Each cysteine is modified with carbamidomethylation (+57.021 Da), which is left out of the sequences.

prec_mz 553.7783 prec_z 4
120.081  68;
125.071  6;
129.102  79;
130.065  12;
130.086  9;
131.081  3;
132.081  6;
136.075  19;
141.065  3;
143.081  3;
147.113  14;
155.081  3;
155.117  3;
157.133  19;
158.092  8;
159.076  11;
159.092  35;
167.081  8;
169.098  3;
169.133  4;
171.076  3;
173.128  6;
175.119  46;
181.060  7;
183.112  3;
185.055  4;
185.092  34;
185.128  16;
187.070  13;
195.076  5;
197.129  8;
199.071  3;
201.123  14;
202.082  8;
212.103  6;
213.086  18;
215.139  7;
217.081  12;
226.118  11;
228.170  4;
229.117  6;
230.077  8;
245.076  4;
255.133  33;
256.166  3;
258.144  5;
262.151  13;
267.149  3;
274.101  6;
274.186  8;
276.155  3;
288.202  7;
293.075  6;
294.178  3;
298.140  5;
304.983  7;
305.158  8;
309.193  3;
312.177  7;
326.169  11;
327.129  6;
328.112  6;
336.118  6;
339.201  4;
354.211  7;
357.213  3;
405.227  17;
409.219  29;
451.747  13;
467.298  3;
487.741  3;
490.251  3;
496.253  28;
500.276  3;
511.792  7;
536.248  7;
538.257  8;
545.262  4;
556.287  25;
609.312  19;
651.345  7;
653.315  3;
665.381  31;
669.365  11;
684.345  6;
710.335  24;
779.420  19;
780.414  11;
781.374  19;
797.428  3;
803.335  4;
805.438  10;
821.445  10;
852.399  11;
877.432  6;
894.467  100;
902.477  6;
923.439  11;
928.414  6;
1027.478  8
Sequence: DEPFRDPAVWPPPVPAEHR
Estimated confidence: 99%
Close rivals: none
Intensity explained: 24%
Bond coverage: 9 of 18
From protein: Katanin p60 ATPase-containing subunit A-like 1 (Katnal1, Q8K0T4)
Taxon: Mus musculus
Assigned peaks:
120.08  immonium F
175.12  y1
159.09  immonium W
609.31  y5
451.75  y8++
217.08  a2
669.37  y12-H2O++
805.44  y7
1027.48  b9
305.16  y5++
158.09  y1-NH3
312.18  y2
877.43  b16-H2O++
902.48  y8
684.35  internal-PFRDPA
928.41  b8
298.14  internal-PAE
245.08  b2
500.28  y9++
294.18  internal-PPV

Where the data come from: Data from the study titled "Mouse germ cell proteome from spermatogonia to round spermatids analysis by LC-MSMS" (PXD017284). Organism(s): Mus musculus. Sample conditions: material: male germ cells; time: round spermatids; fraction: fraction 1. Proteins were subjected to digestion with trypsin. Recorded with HCD fragmentation (instrument: Q Exactive HF).